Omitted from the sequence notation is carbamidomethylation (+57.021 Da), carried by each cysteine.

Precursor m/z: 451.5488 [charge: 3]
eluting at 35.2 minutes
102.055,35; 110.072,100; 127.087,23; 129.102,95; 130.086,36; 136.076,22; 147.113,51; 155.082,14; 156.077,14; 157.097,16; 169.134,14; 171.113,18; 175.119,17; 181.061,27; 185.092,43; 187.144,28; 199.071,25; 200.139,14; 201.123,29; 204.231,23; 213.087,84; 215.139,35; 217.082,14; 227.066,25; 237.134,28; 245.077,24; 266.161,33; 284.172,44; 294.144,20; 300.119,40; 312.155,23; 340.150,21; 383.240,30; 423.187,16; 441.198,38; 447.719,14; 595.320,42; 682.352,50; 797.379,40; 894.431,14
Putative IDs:
1) EN[Deamidated]LTPDSPDVHK (98%)
PTMs: deamidation on N2
Elemental formula: C57H89N15O23
Calculated monoisotopic mass: 1351.6256 Da
Cleavages seen: 8 of 11
Fragment annotation: a1 = 102.055, imm(H) = 110.072, y1-H2O = 129.102, y1-NH3 = 130.086, y1 = 147.113, int(SP-CO) = 157.097, int(SP) = 185.092, int(LT-CO) = 187.144, int(PD) = 213.087, int(LT) = 215.139, a2 = 217.082, b2-H2O = 227.066, int(VH) = 237.134, b2 = 245.077, y2-H2O = 266.161, y2 = 284.172, int(PDS) = 300.119, int(PDV) = 312.155, b3-H2O = 340.150, y3 = 383.240, b4-H2O = 441.198, y8^2 = 447.719, y5 = 595.320, y6 = 682.352, y7 = 797.379, y8 = 894.431

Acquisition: Proteolytic enzyme: trypsin. Data were collected on Q Exactive.